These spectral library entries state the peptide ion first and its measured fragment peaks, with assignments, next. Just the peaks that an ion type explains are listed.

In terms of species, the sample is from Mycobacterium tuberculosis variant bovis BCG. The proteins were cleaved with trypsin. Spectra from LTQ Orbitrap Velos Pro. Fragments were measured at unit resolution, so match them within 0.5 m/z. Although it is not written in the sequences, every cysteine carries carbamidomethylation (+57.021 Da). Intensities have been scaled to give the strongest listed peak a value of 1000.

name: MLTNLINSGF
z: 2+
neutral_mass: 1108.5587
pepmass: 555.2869
mz_values: [346.2,406.2,424.1,460.3,519.3,537.3,538.3,546.3,573.4,650.4,668.4,686.4,687.5,800.5,944.5]
intensity_values: [66,48,804,40,76,648,182,500,236,37,85,1000,43,85,76]
ann: ["b3","y4-H2O","y4","b4","y5-H2O","y5","y5 M+1","parent-H2O 2+","b5","y6","b6-H2O","b6","b6 M+1","b7","b9"]
Match confidence: confident